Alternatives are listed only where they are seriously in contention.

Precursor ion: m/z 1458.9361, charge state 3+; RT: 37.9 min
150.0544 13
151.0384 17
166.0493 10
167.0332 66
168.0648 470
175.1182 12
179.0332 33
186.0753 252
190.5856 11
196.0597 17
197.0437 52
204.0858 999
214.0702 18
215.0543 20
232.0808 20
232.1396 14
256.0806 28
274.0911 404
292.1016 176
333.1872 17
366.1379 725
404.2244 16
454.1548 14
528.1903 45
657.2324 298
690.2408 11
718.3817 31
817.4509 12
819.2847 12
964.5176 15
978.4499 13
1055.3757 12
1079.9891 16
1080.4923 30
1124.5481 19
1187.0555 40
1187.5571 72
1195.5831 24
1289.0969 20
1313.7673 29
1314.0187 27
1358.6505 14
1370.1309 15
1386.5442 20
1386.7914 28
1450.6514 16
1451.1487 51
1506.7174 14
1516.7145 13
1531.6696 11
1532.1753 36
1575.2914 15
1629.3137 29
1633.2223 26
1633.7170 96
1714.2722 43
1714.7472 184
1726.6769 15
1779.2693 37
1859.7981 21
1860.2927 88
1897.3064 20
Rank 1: ITPNNN[+2204.7724]GTYAC[+57.0215]FVSNLATGR
Confidence: fairly high, 90%
Could also be: none found
Mods: an N-glycan of composition HexNAc4Hex5NeuAc2 on N6 and carbamidomethylation on C11
Elemental formula: C176H280N34O92S
Monoisotopic mass: 4373.7997 Da
Intensity explained: 77%
Cleavages seen: 12 of 19
Order taken from the database: I1-T2, P3-N6, G7-T8, S14-L16
Peak identities:
150.0544 13 n/a
151.0384 17 n/a
166.0493 10 n/a
167.0332 66 n/a
168.0648 470 oxonium HexNAc-2H2O
175.1182 12 y1
179.0332 33 n/a
186.0753 252 oxonium HexNAc-H2O
190.5856 11 n/a
196.0597 17 n/a
197.0437 52 n/a
204.0858 999 oxonium HexNAc
214.0702 18 n/a
215.0543 20 n/a
232.0808 20 n/a
232.1396 14 y2
256.0806 28 n/a
274.0911 404 oxonium NeuAc-H2O
292.1016 176 oxonium NeuAc
333.1872 17 y3
366.1379 725 oxonium HexHexNAc
404.2244 16 y4
454.1548 14 n/a
528.1903 45 oxonium Hex2HexNAc
657.2324 298 oxonium HexHexNAcNeuAc
690.2408 11 n/a
718.3817 31 y7
817.4509 12 y8
819.2847 12 n/a
964.5176 15 y9
978.4499 13 y18++
1055.3757 12 n/a
1079.9891 16 n/a
1080.4923 30 n/a
1124.5481 19 y10
1187.0555 40 Y1++
1187.5571 72 Y1++ isotope
1195.5831 24 y11
1289.0969 20 n/a
1313.7673 29 n/a
1314.0187 27 n/a
1358.6505 14 y12
1370.1309 15 n/a
1386.5442 20 n/a
1386.7914 28 n/a
1450.6514 16 Y4++
1451.1487 51 Y4++ isotope
1506.7174 14 n/a
1516.7145 13 y14
1531.6696 11 Y5++
1532.1753 36 Y5++ isotope
1575.2914 15 n/a
1629.3137 29 n/a
1633.2223 26 n/a
1633.7170 96 n/a
1714.2722 43 n/a
1714.7472 184 n/a
1726.6769 15 n/a
1779.2693 37 n/a
1859.7981 21 n/a
1860.2927 88 n/a
1897.3064 20 n/a

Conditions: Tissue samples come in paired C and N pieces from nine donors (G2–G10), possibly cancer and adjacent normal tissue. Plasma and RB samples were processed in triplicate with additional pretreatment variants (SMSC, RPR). The enzyme used for digestion was trypsin. Spectra were acquired by HCD fragmentation.